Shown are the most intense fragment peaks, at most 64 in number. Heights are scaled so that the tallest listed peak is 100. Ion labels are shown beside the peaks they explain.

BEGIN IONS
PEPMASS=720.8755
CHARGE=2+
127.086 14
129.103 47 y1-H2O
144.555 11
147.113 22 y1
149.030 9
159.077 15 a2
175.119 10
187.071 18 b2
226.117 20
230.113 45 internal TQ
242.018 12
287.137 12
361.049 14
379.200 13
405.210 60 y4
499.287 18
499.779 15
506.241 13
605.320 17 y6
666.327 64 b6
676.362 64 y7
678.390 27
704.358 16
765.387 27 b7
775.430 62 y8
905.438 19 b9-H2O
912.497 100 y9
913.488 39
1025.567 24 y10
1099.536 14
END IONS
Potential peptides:
- GETQLHVASISGNK: very high, 99%
Modifications: none
Calculated mass: 1439.7369 Da
Precursor error: -0.3 ppm
Cleavages seen: 8 of 13
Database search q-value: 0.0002
Observed mass: 1439.736 Da

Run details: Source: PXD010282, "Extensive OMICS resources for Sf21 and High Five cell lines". Species listed for the study: Spodoptera frugiperda and Trichoplusia ni. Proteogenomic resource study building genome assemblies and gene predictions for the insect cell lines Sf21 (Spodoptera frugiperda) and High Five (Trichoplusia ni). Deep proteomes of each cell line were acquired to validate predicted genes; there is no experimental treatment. Sample conditions: strain: High Five; material: cells; extract: tryptic peptides, high pH reversed-phase prefractionated; method: MaxQuant Andromeda peak list, HCD FTMS. The sample was digested using trypsin. Fragments with a clear isotope pattern were recalculated as singly charged ions.